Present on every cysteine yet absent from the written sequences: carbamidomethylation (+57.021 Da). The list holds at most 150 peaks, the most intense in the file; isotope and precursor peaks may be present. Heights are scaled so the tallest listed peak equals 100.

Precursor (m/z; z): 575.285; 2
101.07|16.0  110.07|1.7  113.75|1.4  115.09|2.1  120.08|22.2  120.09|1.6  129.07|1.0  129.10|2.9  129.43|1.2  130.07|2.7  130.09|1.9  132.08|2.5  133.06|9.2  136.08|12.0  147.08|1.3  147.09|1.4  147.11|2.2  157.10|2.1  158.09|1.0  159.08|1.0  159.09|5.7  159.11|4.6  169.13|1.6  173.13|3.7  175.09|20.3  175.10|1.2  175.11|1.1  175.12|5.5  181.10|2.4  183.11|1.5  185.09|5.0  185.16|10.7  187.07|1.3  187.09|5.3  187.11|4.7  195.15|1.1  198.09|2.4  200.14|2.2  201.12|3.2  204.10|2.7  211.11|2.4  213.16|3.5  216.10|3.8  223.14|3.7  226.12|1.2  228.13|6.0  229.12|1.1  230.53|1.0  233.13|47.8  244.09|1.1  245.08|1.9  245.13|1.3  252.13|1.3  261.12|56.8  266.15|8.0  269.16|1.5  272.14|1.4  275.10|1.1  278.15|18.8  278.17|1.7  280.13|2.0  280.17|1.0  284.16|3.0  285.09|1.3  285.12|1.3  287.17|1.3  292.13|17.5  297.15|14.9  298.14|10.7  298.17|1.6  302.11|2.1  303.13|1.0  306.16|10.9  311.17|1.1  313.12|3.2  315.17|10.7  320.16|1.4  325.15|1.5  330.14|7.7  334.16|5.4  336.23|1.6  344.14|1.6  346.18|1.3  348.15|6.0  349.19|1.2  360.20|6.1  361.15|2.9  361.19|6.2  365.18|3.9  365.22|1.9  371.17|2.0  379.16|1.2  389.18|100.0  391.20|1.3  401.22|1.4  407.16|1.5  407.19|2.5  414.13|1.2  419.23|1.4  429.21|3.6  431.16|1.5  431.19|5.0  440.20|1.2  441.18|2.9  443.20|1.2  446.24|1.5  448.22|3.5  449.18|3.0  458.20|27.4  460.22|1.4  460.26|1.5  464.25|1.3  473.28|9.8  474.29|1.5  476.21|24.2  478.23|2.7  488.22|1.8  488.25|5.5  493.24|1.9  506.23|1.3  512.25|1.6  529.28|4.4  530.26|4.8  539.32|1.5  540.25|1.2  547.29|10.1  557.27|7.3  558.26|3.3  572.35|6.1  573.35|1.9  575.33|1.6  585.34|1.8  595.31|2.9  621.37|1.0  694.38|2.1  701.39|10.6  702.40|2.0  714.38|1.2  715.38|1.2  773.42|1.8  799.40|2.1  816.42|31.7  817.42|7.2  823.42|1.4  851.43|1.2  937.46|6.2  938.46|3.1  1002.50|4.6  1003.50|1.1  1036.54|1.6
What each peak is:
y1 +R	175.12
y3 +AN	360.20
y4 +I	473.28
y5 +V	572.35
y6 +E	701.39
y7 +D	816.42
y8 +W	1002.50
b2 +FW	334.16
b3 +D	449.18
y1-NH3	158.09
y2-NH3	272.14
y5-NH3^2+	278.17
y7-NH3	799.40
y8-NH3^2+	493.24
a2	306.16
imm F	120.08
imm W	159.09
y4 M+1	474.29
y5 M+1	573.35
y6 M+1	702.40
y7 M+1	817.42
y8 M+1	1003.50
First choice: FWDEVIANR
How sure: fairly high, 90%
Matched intensity: 18%
Backbone bonds with an ion: 7 of 8
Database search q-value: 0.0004
From protein: Medium/long-chain-fatty-acid--CoA ligase FadD6 (fadD6, O05307)
Position in protein: 281-289
Residues the ladder does not order: A7-N8

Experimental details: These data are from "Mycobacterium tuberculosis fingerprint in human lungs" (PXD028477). The study covers Homo sapiens and Mycobacterium tuberculosis H37Rv. Experimental condition: material: exhaled breath condensate; extract: total protein, trypsin digest. The proteins had been digested by trypsin. Recorded on Q Exactive HF-X.